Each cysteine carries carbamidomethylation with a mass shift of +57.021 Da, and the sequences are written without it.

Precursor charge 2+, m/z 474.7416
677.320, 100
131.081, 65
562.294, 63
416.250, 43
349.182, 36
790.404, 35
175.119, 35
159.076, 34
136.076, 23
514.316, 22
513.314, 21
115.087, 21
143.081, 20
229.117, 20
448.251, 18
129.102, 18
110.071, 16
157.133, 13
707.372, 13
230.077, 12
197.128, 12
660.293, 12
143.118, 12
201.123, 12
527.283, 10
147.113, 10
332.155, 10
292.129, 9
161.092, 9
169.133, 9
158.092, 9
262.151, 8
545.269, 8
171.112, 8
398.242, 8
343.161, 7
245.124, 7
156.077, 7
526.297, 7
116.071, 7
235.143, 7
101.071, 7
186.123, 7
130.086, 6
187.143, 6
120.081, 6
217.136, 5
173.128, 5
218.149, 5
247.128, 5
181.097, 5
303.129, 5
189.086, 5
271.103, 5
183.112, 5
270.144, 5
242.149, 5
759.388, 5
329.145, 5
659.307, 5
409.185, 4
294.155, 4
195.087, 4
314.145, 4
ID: SAIDNVSSR - 99%
Precursor mass error: +1.5 ppm; Share of listed intensity explained: 54%; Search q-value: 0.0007; Specificity: one end was not made by the enzyme
Identified fragments:
ion	m/z
a_2	131.08
y_1-NH3	158.09
b_2	159.08
y_1	175.12
internal-ID-CO	201.12
internal-ID	229.12
internal-DN	230.08
y_2-NH3	245.12
y_2	262.15
internal-DNV	329.15
y_3-NH3	332.16
internal-IDN	343.16
y_3	349.18
y_4	448.25
y_5-NH3	545.27
y_5	562.29
y_6-H2O	659.31
y_6-NH3	660.29
y_6	677.32
y_7	790.40

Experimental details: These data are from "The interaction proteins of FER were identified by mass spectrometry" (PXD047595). This sample is of Arabidopsis thaliana origin. The sample: genotype: FER-GFP transgenic; treatment: FER-GFP pull-down. Protein digestion was performed with trypsin. MS2 spectra: HCD, acquired on Q Exactive Plus.